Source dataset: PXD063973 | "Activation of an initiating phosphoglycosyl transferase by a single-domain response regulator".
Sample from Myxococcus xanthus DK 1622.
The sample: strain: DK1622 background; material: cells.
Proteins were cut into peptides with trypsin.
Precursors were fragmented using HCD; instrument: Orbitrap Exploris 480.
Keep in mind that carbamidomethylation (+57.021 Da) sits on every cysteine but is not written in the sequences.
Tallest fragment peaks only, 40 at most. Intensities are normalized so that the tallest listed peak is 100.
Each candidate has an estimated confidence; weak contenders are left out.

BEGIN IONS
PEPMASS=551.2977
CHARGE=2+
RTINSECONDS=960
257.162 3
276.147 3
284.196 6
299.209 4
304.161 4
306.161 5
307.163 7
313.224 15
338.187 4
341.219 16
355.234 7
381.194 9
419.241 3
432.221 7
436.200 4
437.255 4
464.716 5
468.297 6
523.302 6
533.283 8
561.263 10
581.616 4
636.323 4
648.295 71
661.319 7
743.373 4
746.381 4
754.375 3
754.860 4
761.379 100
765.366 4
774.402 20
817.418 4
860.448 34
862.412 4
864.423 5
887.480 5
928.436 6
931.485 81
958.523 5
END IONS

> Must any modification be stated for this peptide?
None.

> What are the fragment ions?
y(2): 304.16
y(3): 432.22
y(4): 561.26
y(5): 648.30
y(6): 761.38
y(6) 2+: 381.19
y(7): 860.45
y(8): 931.49
b(4): 341.22
y(6)-H2O: 743.37
a(4): 313.22

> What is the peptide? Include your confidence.
AVAVLSEQER (prob. 99%)
Probably mixed in: AVLASEQNLR, 2+, precursor 550.81. Ions: b(3) 284.20, b(4) 355.23, y(6) 746.38, y(7) 817.42